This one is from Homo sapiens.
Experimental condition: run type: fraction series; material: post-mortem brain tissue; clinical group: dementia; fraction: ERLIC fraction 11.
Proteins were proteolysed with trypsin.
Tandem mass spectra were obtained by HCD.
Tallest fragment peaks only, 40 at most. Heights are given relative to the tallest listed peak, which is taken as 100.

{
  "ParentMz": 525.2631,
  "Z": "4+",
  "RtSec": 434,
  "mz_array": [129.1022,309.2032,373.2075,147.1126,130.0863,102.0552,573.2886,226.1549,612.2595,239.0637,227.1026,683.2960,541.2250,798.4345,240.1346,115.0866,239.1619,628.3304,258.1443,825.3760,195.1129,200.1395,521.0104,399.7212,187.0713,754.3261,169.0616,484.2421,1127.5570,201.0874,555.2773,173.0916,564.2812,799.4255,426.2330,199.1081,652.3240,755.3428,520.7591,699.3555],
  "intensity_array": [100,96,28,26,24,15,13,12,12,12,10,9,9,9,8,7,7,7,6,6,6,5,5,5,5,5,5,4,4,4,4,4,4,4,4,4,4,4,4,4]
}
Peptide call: EGEKDAAAAKEEAPKAEPEK
Conf.: probable
Formula: C88H144N24O35 | Monoisotopic mass: 2097.0226 Da | Mass error: +0.3 ppm | Intensity explained: 69% | Bond coverage: 7 of 19 | Protein: Brain acid soluble protein 1 (BASP1, P80723)
Fragment annotation: 147.1126 y1 +K, 373.2075 y3 +PE, 573.2886 y5 +AE, 798.4345 y7 +PK, 399.7212 y7²⁺, 1127.5570 y10 +EEA, 564.2812 y10²⁺, 628.3304 y11²⁺ +K, 187.0713 b2 +EG, 129.1022 y1-H2O, 130.0863 y1-NH3, 258.1443 y2-H2O, 484.2421 y4-H2O, 555.2773 y5-H2O, 426.2330 y8-H2O²⁺, 169.0616 b2-H2O, 541.2250 b5-H2O, 612.2595 b6-H2O, 683.2960 b7-H2O, 825.3760 b9-H2O, 102.0552 a1, 520.7591 precursor-H2O⁴⁺, 521.0104 precursor-NH3⁴⁺, 173.0916 int(EA-CO), 199.1081 int(EP-CO), 200.1395 int(AK), 201.0874 int(EA), 226.1549 int(PK), 227.1026 int(EP)